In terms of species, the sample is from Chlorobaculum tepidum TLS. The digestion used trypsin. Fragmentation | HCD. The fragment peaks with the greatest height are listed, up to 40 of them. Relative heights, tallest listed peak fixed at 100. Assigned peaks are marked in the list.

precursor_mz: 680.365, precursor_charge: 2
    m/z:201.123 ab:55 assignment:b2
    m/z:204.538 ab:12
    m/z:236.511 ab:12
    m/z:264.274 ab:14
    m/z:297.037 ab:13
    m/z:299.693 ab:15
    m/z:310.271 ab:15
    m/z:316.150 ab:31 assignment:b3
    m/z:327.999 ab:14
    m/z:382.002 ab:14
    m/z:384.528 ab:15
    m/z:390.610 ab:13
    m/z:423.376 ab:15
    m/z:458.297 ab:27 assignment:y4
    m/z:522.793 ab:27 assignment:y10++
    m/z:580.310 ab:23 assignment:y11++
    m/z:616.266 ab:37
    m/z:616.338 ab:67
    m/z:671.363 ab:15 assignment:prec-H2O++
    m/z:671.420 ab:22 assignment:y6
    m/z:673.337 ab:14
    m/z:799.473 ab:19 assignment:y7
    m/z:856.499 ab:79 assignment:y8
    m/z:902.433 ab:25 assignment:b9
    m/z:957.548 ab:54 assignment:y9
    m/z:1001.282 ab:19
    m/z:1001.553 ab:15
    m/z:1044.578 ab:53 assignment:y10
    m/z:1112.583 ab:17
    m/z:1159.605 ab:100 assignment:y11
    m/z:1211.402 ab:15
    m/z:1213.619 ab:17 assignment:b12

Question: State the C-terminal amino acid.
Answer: K, lysine.

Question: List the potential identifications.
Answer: {"SLDSTGQGRPLTK": 0.99}

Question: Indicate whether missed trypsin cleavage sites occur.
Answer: Zero.

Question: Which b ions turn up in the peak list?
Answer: b2, b3, b9 and b12.